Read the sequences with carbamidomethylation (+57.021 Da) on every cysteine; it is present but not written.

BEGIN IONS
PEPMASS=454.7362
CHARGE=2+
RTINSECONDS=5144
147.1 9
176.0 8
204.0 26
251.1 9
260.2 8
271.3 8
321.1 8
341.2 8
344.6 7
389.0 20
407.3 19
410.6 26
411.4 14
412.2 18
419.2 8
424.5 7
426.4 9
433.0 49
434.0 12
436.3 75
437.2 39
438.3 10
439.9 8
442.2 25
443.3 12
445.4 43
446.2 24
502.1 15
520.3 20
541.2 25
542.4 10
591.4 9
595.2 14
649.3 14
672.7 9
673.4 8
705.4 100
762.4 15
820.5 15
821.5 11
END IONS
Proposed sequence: (+43.01)-CNALFLK (confidence 90%)
Modified residues: carbamylation on the N-terminus
Calculated mass: 907.4586 Da
Explained intensity: 40%
Bond coverage: 6 of 6
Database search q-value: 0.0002
Protein: Uncharacterized protein YvyF (yvyF, P39807)
Location: 10-16
Fragment assignments: 147.1 y1+; 260.2 y2+; 407.3 y3+; 520.3 y4+; 591.4 y5+; 705.4 y6+; 204.0 b1+; 389.0 b3+; 502.1 b4+; 649.3 b5+; 762.4 b6+; 176.0 a1+; 445.4 parent-H2O++

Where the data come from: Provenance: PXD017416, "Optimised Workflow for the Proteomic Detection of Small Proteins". The biological source of the sample is Bacillus subtilis subsp. subtilis str. 168. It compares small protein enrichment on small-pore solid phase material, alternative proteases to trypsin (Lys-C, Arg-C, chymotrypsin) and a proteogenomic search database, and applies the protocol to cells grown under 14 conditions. Conditions of this sample: strain: 168 trp+; material: cells; extract: Lys-C digest; method: LTQ Orbitrap Elite, CID. Proteolytic enzyme: trypsin. MS/MS fragmentation: CID. Low-resolution MS/MS; allow 0.5 m/z on fragment masses.